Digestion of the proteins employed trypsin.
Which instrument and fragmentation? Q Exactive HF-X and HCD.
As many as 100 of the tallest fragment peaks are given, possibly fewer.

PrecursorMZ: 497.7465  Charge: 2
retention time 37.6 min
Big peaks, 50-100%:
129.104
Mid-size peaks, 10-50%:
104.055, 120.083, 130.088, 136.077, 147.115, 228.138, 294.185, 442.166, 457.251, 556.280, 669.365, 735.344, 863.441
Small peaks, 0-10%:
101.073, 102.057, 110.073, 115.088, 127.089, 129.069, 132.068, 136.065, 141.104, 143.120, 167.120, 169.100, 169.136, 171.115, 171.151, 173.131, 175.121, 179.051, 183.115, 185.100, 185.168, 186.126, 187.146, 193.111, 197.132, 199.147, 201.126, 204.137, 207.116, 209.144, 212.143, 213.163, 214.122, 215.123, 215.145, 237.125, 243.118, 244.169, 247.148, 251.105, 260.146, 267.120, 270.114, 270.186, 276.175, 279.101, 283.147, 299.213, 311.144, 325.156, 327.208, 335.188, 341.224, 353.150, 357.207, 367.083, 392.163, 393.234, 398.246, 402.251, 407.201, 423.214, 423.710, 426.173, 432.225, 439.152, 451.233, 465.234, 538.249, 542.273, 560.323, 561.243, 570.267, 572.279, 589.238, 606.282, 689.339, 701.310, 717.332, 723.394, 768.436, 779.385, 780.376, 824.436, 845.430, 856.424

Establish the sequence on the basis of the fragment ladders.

At charge 2+, a precursor m/z of 497.7465 gives a neutral mass of 993.478 Da.

y series, C-terminal end first, starting from the mass of water plus a proton (19.018):
y1 147.115: +128.097 = K
y2 294.185: +147.070 = F
y3 457.251: +163.066 = Y
y4 572.279: +115.028 = D
y5 735.344: +163.065 = Y
y6 863.441: +128.097 = K
Remainder from the last y ion to MH+: 131.04 = M

b series, read from the N-terminus, starting from a proton (1.007):
b2 260.146: +259.139 = a mass that would fit K + M
b3 423.214: +163.068 = Y
b5 701.310: +278.096 = a mass that would fit D + Y, or F + M
Going from the last b ion to the whole peptide (MH+ minus water): 275.17 = a mass that would fit F + K

The match is the peptide MKYDYFK. Its calculated mass is 993.463 Da.

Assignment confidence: very strong, 99%
Annotation: Imm-M (104.055) | Imm-F (120.083) | y1-H2O (129.104) | y1-NH3 (130.088) | Imm-Y (136.077) | y1 (147.115) | b2-NH3 (243.118) | b2 (260.146) | y2-H2O (276.175) | y2 (294.185) | KYD internal (407.201) | b3 (423.214) | y6-NH3^2+ (423.710) | DYF internal (426.173) | y6^2+ (432.225) | YDY internal (442.166) | y3 (457.251) | KYDY internal (570.267) | y4 (572.279) | YDYF internal (589.238) | b5 (701.310) | y5-H2O (717.332) | y5 (735.344) | y6-H2O (845.430) | y6 (863.441)